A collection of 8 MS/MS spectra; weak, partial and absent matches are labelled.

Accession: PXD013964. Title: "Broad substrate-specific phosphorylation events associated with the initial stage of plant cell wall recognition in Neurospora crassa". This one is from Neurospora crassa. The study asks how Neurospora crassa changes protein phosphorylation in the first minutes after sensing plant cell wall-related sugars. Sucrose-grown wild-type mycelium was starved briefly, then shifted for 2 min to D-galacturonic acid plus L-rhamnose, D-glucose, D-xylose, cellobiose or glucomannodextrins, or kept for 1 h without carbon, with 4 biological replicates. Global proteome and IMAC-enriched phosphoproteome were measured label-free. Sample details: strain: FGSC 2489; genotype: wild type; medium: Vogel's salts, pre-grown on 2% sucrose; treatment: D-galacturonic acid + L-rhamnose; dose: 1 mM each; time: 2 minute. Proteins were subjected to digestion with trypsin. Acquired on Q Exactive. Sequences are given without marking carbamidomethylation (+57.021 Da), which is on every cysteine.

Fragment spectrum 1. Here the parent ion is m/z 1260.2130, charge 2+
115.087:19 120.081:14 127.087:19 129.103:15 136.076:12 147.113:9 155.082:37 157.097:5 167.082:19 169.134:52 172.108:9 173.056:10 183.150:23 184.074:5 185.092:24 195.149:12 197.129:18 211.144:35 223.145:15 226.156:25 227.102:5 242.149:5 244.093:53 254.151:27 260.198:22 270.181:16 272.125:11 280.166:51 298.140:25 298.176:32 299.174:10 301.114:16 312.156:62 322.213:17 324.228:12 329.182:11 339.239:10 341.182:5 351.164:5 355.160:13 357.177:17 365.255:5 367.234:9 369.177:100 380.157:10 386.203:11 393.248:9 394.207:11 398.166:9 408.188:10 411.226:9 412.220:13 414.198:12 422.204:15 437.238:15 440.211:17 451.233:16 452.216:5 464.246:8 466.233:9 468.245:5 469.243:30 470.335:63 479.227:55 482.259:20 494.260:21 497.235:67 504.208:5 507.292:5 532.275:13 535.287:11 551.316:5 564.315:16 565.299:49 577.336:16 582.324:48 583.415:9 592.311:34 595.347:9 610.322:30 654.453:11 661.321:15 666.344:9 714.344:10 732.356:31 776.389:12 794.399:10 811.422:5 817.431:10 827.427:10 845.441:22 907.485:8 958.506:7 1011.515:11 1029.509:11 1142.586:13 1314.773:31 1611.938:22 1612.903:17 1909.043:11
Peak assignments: 147.113 -> y(1) +K, 260.198 -> y(2) +L, 470.335 -> y(4) +PI, 583.415 -> y(5) +L, 654.453 -> y(6) +A, 1314.773 -> y(12), 1611.938 -> y(15) +PSI, 155.082 -> b(2) +GP, 254.151 -> b(3) +V, 369.177 -> b(4) +D, 497.235 -> b(6) +GA, 610.322 -> b(7) +I, 794.399 -> b(9) +PS, 907.485 -> b(10) +I, 129.103 -> y(1)-H2O, 351.164 -> b(4)-H2O, 408.188 -> b(5)-H2O, 479.227 -> b(6)-H2O, 592.311 -> b(7)-H2O, 776.389 -> b(9)-H2O, 127.087 -> a(2), 226.156 -> a(3), 341.182 -> a(4), 469.243 -> a(6), 582.324 -> a(7), 242.149 -> int(GAI), 244.093 -> int(DGA), 272.125 -> int(VDG), 280.166 -> int(IPS-H2O), 298.176 -> int(IPS), 312.156 -> int(PVD), 324.228 -> int(IPL), 357.177 -> int(DGAI), 411.226 -> int(EALP), 440.211 -> int(PVDGA), 482.259 -> int(PSIPS), 532.275 -> int(PLSYA), 595.347 -> int(PSIPSI), 661.321 -> int(PLSYAE), 136.076 -> Y immonium
Putative peptide: GPVDGAIPSIPSIPLSYAEALPILK isolated at M+1
Est. probability: 0.98
Other possibilities: n/a
Share of listed intensity explained: 55%
Protein: Glutamate carboxypeptidase (NCU03108, Q7SFY6)
Protein's organism: Neurospora crassa
Neutral mass: 2518.411 Da (M+1 peak)
Residues whose order the peaks leave open: G1-P2, G5-A6, P8-S9, P11-I13, P14-E19, P22-I23

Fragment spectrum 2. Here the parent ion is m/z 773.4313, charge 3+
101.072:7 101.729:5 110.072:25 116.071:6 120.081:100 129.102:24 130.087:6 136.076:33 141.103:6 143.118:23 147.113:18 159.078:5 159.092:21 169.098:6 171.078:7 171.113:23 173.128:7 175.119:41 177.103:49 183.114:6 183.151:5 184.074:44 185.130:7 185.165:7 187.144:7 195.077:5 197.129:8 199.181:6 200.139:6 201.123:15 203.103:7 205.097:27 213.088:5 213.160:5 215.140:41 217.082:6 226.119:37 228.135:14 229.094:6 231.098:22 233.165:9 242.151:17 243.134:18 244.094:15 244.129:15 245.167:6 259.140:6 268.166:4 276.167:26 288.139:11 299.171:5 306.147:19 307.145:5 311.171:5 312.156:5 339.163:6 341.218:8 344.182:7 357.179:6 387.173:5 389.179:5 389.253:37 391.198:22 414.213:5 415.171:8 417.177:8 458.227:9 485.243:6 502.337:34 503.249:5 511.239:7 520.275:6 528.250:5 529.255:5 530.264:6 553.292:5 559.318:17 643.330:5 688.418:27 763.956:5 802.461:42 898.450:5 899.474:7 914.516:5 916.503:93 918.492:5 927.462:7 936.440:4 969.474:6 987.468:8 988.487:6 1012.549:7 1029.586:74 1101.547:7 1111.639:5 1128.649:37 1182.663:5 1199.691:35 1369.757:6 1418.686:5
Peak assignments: no ion series assigned
Putative peptide: no reliable match
Neutral mass: 2317.272 Da

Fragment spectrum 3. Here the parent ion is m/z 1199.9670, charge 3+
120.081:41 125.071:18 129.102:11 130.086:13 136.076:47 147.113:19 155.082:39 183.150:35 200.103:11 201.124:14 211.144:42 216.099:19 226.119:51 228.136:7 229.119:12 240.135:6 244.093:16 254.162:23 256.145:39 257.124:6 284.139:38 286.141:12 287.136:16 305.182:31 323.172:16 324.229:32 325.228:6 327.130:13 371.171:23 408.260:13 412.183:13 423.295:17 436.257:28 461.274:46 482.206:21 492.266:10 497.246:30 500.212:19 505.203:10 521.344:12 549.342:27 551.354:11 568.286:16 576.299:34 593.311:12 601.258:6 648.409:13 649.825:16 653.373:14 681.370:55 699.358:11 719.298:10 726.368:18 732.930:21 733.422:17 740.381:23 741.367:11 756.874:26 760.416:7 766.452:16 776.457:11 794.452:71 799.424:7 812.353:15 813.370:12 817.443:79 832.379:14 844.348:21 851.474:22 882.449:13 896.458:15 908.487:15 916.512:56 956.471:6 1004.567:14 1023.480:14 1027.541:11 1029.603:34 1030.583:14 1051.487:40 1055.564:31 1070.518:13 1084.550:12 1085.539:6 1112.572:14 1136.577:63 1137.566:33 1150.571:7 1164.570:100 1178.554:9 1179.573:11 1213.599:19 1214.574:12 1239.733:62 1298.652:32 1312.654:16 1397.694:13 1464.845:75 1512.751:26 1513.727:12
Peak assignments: 147.113 -> y(1) +K, 305.182 -> y(3) +GT, 461.274 -> y(5) +GV, 576.299 -> y(6) +D, 760.416 -> y(8) +AI, 817.443 -> y(9) +G, 916.512 -> y(10) +V, 1029.603 -> y(11) +I, 1239.733 -> y(13) +PI, 1464.845 -> y(16) +PGA, 732.930 -> y(16)(2+), 254.162 -> b(2) +RP, 497.246 -> b(5) +GAD, 568.286 -> b(6) +A, 681.370 -> b(7) +I, 794.452 -> b(8) +I, 851.474 -> b(9) +G, 908.487 -> b(10) +G, 1055.564 -> b(11) +F, 1112.572 -> b(12) +G, 1298.652 -> b(14) +GE, 649.825 -> b(14)(2+), 699.358 -> b(15)(2+) +V, 1512.751 -> b(16) +D, 756.874 -> b(16)(2+), 956.471 -> b(20)(2+), 129.102 -> y(1)-H2O, 130.086 -> y(1)-NH3, 799.424 -> y(9)-H2O, 653.373 -> a(7), 766.452 -> a(8), 155.082 -> int(PG), 183.150 -> int(PI-CO), 200.103 -> int(QA), 201.124 -> int(LS), 211.144 -> int(PI), 216.099 -> int(SQ), 226.119 -> int(PGA), 228.136 -> int(IGG), 229.119 -> int(EV), 244.093 -> int(GAD), 257.124 -> int(QAG), 286.141 -> int(GEV), 287.136 -> int(SQA), 323.172 -> int(PGAP), 324.229 -> int(PII), 412.183 -> int(PGADA), 423.295 -> int(PIIV), 436.257 -> int(PGAPI), 549.342 -> int(PGAPII), 551.354 -> int(PIIVGA), 120.081 -> F immonium, 136.076 -> Y immonium
Putative peptide: RPGADAIIGGFGGEVDLSQAGYPGAPIIVGAIDGVGTK isolated at M+2
Est. probability: 0.95
Other possibilities: n/a
Share of listed intensity explained: 62%
Protein: Phosphoribosylformylglycinamidine cyclo-ligase (NCU00177, Q7RXB0)
Protein's organism: Neurospora crassa
Neutral mass: 3596.879 Da (M+2 peak)
Residues whose order the peaks leave open: R1-P2, G3-D5, G13-E14, L17-A20, G21-Y22, P23-A25, P26-I27, A31-I32, G34-V35, G36-T37

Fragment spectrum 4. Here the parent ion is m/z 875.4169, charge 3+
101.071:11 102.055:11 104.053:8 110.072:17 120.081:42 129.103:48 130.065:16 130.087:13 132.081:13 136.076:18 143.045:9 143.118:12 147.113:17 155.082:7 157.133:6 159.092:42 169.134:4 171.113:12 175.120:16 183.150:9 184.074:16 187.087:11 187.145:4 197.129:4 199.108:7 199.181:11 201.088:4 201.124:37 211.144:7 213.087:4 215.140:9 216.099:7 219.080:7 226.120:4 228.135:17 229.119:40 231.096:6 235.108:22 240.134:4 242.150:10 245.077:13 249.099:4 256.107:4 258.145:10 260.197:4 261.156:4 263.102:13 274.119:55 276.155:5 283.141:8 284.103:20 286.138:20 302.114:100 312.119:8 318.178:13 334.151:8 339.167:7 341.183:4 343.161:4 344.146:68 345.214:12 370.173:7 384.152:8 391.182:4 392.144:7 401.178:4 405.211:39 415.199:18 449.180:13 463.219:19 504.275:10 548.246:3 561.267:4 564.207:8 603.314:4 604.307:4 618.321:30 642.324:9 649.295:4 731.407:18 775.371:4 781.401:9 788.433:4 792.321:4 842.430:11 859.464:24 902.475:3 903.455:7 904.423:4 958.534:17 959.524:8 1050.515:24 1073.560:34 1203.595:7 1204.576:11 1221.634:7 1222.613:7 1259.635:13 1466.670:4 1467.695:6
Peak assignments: 147.113 -> y(1) +K, 276.155 -> y(2) +E, 391.182 -> y(3) +D, 781.401 -> y(6) +YKV, 1050.515 -> y(9) +PGD, 1466.670 -> y(13), 302.114 -> b(2) +DW, 415.199 -> b(3) +L, 129.103 -> y(1)-H2O, 130.087 -> y(1)-NH3, 258.145 -> y(2)-H2O, 187.087 -> y(3)-H2O(2+), 284.103 -> b(2)-H2O, 274.119 -> a(2), 286.138 -> int(PTS), 344.146 -> int(VDE), 561.267 -> int(PGDYK), 102.055 -> E immonium, 104.053 -> M immonium, 136.076 -> Y immonium, 159.092 -> W immonium
Putative peptide: DWLLGNTELNPTSMPGDYKVDEK isolated at M+2
Est. probability: 0.55
Other possibilities: DWLLGN[Deamidated]TELNPTSMPGDYKVDEK isolated at M+1 - 0.20; DWLLGNTELN[Deamidated]PTSMPGDYKVDEK isolated at M+1 - 0.15
Deamidation and a 13C precursor both add about 1 Da.
Protein: ABC transporter (NCU05226, Q7S8I2)
Protein's organism: Neurospora crassa
Neutral mass: 2623.229 Da (M+2 peak)

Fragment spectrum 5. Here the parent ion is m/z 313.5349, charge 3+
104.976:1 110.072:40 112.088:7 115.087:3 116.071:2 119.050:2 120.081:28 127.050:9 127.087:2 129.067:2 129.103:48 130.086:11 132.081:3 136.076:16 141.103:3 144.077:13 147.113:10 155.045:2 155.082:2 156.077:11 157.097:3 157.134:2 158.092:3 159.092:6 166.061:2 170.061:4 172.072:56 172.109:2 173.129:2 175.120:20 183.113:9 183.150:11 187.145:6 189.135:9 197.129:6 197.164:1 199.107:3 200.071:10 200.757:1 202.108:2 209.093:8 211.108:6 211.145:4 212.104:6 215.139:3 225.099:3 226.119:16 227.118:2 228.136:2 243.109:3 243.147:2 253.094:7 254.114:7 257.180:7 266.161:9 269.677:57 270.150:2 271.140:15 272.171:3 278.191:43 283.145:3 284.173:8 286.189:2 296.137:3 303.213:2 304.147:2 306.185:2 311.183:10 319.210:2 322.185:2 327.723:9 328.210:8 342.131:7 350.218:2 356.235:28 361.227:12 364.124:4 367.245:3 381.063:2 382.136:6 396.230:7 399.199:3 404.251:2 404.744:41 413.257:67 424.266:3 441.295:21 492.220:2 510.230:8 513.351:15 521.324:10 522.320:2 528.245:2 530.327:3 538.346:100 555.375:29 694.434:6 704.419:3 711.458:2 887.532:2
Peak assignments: 175.120 -> y(1) +R, 555.375 -> y(4) +PLR[Methyl], 278.191 -> y(4)(2+), 327.723 -> y(5)(2+) +V, 711.458 -> y(6) +G, 356.235 -> y(6)(2+), 413.257 -> y(7)(2+) +N, 228.136 -> b(2) +IN, 158.092 -> y(1)-NH3, 328.210 -> y(2)-NH3, 441.295 -> y(3)-NH3, 538.346 -> y(4)-NH3, 269.677 -> y(4)-NH3(2+), 319.210 -> y(5)-NH3(2+), 694.434 -> y(6)-NH3, 404.744 -> y(7)-NH3(2+), 211.108 -> b(2)-NH3, 129.103 -> int(GV-CO), 144.077 -> int(NG-CO), 157.097 -> int(GV), 172.072 -> int(NG), 183.150 -> int(PL-CO), 197.129 -> int(VP), 211.145 -> int(PL), 271.140 -> int(NGV), 112.088 -> R-NH3 immonium
Putative peptide: INGVPLR[Methyl]R
Est. probability: 0.85
Other possibilities: INGVPLRR[Methyl] - 0.05
Positional isomers that this scan does not fully resolve.
Precursor error: +0.8 ppm
Share of listed intensity explained: 60%
Protein: 60S ribosomal protein L6 (NCU02707, Q7SH22)
Protein's organism: Neurospora crassa
Neutral mass: 937.583 Da
Residues whose order the peaks leave open: P5-R7

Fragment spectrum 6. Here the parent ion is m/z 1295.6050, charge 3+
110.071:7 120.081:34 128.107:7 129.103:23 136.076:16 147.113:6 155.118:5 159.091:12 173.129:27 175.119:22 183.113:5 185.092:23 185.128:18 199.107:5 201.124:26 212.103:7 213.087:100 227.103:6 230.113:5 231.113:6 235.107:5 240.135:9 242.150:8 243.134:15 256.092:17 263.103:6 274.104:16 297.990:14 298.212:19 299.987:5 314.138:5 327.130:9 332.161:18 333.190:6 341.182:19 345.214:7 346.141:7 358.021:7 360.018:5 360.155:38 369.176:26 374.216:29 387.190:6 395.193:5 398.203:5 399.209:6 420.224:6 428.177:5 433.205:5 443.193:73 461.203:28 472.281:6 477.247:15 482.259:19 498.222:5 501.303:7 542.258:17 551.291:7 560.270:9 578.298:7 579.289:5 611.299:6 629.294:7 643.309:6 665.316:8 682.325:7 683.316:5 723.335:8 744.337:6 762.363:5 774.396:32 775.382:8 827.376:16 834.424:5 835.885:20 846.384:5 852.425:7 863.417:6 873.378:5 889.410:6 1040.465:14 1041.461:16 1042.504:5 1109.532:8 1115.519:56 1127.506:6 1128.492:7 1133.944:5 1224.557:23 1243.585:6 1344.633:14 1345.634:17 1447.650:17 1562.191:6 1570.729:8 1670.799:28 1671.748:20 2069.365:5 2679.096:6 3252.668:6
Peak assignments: 175.119 -> y(1) +R, 374.216 -> y(3) +QA, 774.396 -> y(6) +WVD, 889.410 -> y(7) +D, 1115.519 -> y(9) +PE, 1243.585 -> y(10) +K, 1344.633 -> y(11) +T, 1670.799 -> y(14) +PND, 835.885 -> y(14)(2+), 1447.650 -> y(25)(2+), 1570.729 -> y(27)(2+) +FV, 274.104 -> b(3) +EGS, 387.190 -> b(4) +L, 744.337 -> b(7) +LED, 827.376 -> y(14)-NH3(2+), 1127.506 -> y(19)-NH3(2+), 256.092 -> b(3)-H2O, 369.176 -> b(4)-H2O, 482.259 -> b(5)-H2O, 611.299 -> b(6)-H2O, 327.130 -> int(DPN), 398.203 -> int(PSVN), 428.177 -> int(PNDT), 120.081 -> F immonium, 159.091 -> W immonium, 1345.634 -> y(11)+i
Putative peptide: EGSLLEDFVPSVNPEKEIDDPNDTKPEDWVDQAR isolated at M+1
Est. probability: 0.90
Other possibilities: n/a
Share of listed intensity explained: 33%
Protein: Calreticulin (NCU09265, Q7SF45)
Protein's organism: Neurospora crassa
Neutral mass: 3883.793 Da (M+1 peak)
Residues whose order the peaks leave open: E1-S3, L5-D7, F8-V9, P10-D20, P21-D23, P26-E27, W29-D31, Q32-A33

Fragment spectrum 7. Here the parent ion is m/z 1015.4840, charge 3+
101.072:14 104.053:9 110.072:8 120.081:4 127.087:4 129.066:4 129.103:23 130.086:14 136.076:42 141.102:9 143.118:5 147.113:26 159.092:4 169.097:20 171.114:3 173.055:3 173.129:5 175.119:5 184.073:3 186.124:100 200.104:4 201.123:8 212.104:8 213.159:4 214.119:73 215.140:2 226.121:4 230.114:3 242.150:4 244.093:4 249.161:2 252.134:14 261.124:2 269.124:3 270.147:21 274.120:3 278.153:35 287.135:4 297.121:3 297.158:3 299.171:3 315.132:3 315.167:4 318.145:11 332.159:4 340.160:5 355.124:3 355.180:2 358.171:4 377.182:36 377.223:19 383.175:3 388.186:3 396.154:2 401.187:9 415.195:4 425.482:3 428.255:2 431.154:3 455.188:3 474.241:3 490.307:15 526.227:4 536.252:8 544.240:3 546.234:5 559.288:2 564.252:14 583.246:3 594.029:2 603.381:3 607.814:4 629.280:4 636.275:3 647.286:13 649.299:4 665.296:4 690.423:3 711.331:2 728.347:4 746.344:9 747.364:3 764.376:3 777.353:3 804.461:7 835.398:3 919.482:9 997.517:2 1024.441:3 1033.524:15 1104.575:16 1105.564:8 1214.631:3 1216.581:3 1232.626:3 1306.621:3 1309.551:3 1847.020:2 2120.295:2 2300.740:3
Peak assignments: 147.113 -> y(1) +K, 278.153 -> y(2) +M, 377.223 -> y(3) +V, 490.307 -> y(4) +L, 603.381 -> y(5) +L, 690.423 -> y(6) +S, 804.461 -> y(7) +N, 919.482 -> y(8) +D, 1033.524 -> y(9) +N, 1104.575 -> y(10) +A, 1232.626 -> y(11) +Q, 214.119 -> b(2) +NV, 377.182 -> b(3) +Y, 474.241 -> b(4) +P, 777.353 -> b(7) +ATM, 129.103 -> y(1)-H2O, 130.086 -> y(1)-NH3, 261.124 -> y(2)-NH3, 1214.631 -> y(11)-H2O, 607.814 -> y(11)-H2O(2+), 1024.441 -> b(9)-NH3, 186.124 -> a(2), 129.066 -> int(AG), 141.102 -> int(PA-CO), 143.118 -> int(VA-CO), 169.097 -> int(PA), 171.114 -> int(VA), 173.055 -> int(DG), 173.129 -> int(TV-CO), 200.104 -> int(QA), 201.123 -> int(TV), 212.104 -> int(TQ-H2O), 213.159 -> int(LV), 230.114 -> int(TQ), 244.093 -> int(ADG), 252.134 -> int(PAT-H2O), 269.124 -> int(GTQ-H2O), 270.147 -> int(PAT), 287.135 -> int(GTQ), 297.158 -> int(NSL-H2O), 315.132 -> int(QAD), 315.167 -> int(NSL), 332.159 -> int(YPA), 358.171 -> int(AGTQ), 401.187 -> int(PATM), 431.154 -> int(NDNS), 564.252 -> int(PATMY), 665.296 -> int(PATMYT), 101.072 -> Q immonium, 104.053 -> M immonium, 136.076 -> Y immonium
Putative peptide: NVYPATMYTVAGTQADGAQANDNSLLVMK isolated at M+1
Est. probability: 0.70
Other possibilities: NVYPATMYTVAGTQ[Deamidated]ADGAQANDNSLLVMK - 0.25
Deamidation and a 13C precursor both add about 1 Da.
Protein: Glutamate-rich WD repeat-containing protein 1 (NCU09521, Q7S1P4)
Protein's organism: Neurospora crassa
Neutral mass: 3043.430 Da (M+1 peak)

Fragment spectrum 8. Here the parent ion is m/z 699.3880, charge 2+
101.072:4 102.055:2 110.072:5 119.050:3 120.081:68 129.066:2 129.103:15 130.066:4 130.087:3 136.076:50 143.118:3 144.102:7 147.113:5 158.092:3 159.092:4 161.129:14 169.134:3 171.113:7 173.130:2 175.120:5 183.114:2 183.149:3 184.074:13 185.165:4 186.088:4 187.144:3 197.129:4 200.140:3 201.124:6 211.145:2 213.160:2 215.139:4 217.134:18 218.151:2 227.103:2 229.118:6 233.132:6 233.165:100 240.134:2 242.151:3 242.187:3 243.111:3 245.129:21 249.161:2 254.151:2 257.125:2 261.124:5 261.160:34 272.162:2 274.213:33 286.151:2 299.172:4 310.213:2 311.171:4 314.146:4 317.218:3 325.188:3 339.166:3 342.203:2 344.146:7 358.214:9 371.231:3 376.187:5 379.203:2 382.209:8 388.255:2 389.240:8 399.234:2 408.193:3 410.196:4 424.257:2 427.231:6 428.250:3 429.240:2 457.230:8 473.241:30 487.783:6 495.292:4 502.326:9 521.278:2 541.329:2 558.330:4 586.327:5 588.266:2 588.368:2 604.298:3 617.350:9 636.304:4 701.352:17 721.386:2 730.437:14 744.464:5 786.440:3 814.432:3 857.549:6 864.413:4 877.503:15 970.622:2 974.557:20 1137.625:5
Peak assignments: no ion series assigned
Putative peptide: none found
Neutral mass: 1396.761 Da